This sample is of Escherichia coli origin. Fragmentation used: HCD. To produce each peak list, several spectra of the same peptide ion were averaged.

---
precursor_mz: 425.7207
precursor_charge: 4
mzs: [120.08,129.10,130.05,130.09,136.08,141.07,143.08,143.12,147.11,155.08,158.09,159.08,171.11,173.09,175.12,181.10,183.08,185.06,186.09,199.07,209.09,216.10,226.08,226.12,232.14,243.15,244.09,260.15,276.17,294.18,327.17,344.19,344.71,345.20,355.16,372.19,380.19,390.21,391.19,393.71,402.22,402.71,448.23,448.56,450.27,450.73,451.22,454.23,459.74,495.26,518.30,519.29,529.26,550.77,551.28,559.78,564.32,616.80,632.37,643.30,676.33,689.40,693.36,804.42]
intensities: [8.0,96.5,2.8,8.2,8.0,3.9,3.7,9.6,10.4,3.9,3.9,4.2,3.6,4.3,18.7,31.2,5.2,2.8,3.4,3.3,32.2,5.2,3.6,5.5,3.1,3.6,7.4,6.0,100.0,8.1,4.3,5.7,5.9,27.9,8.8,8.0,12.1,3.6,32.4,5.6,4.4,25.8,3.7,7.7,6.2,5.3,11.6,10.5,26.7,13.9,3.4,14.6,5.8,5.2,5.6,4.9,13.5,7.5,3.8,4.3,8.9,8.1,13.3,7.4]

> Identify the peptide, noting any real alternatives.
EPIKNEANN[Deamidated]GLKN[Deamidated]TR (high, 95%)

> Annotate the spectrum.
143.12,internal-GL-CO
158.09,y1-NH3
171.11,internal-GL
175.12,y1
186.09,internal-AN
209.09,b2-H2O
216.10,internal-NE-CO
226.08,internal-NE-H2O
243.15,internal-KN
244.09,internal-NE
260.15,y4²⁺
276.17,y2
345.20,y6²⁺
372.19,internal-KNE
391.19,y3
393.71,y7-H2O²⁺
402.71,y7²⁺
450.27,b4-H2O
450.73,y8-H2O²⁺
451.22,y8-NH3²⁺
454.23,y12³⁺
459.74,y8²⁺
495.26,y9²⁺
519.29,y4
550.77,y10-H2O²⁺
551.28,y10-H2O²⁺ iso1
559.78,y10²⁺
564.32,b5-H2O
616.80,y11²⁺
632.37,y5
689.40,y6
693.36,b6-H2O
804.42,y7

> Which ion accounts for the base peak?
The m/z 276.17 peak is y2, meaning the last 2 residues (TR), charge 1+.

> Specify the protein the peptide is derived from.
Peptidyl-prolyl cis-trans isomerase B (ppiB, P23869), residues 66 to 80.